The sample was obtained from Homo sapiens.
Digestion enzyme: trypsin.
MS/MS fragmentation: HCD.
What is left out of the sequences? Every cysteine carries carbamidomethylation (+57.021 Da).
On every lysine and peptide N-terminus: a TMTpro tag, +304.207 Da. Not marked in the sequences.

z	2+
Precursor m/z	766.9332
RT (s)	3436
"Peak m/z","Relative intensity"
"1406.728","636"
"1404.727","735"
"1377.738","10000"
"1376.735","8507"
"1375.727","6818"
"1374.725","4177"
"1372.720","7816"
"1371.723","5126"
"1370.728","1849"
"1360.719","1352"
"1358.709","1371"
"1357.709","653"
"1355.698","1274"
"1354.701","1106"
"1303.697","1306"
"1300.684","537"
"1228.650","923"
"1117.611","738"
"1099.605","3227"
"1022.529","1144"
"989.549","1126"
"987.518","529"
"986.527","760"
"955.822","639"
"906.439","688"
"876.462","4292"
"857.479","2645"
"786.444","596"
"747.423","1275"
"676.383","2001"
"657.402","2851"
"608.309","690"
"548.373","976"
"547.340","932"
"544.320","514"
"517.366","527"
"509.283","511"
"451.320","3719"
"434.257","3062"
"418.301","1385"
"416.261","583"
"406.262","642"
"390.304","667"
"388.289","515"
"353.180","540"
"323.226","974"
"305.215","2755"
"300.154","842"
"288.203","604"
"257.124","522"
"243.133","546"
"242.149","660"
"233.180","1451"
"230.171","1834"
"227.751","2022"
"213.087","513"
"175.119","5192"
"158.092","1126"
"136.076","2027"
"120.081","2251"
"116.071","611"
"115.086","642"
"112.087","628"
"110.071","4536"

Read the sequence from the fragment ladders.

A precursor at m/z 766.9332 with charge 2+ means a neutral mass of 1531.852 Da.

y ions read from the C-terminal end; the starting point is water plus a proton (19.018):
y1 175.119: +156.101 = R
y2 288.203: +113.084 = L/I
y3 416.261: +128.058 = Q
y4 544.320: +128.059 = Q
y5 657.402: +113.082 = L/I
y6 786.444: +129.042 = E
y7 857.479: +71.035 = A
y8 986.527: +129.048 = E
y9 1099.605: +113.078 = L/I
Interval from the last y ion to the full peptide (MH+): 433.25 = E with the terminal +304.21

b series from the N-terminal end, starting value H+ (1.007):
b1 434.257: +433.250 = E with the terminal +304.21
b2 547.340: +113.083 = L/I
b3 676.383: +129.043 = E
b4 747.423: +71.040 = A
b5 876.462: +129.039 = E
b6 989.549: +113.087 = L/I
b7 1117.611: +128.062 = Q
What remains between the final b ion and the whole peptide (MH+, less water)? 397.24 = an unread stretch

The peptide matched here is ELEAEIQQLR; its mass is calculated as 1531.853 Da. The mass differences alone cannot distinguish L from I.

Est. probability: 0.99
Annotation:
imm R-NH3: 112.087
y1-NH3: 158.092
y1: 175.119
y2: 288.203
whole tag: 305.215
a1: 406.262
y3: 416.261
b1: 434.257
y4: 544.320
b2: 547.340
y5: 657.402
b3: 676.383
b4: 747.423
y6: 786.444
y7: 857.479
b5: 876.462
y8: 986.527
b6: 989.549
y9: 1099.605
b7: 1117.611
b8-NH3: 1228.650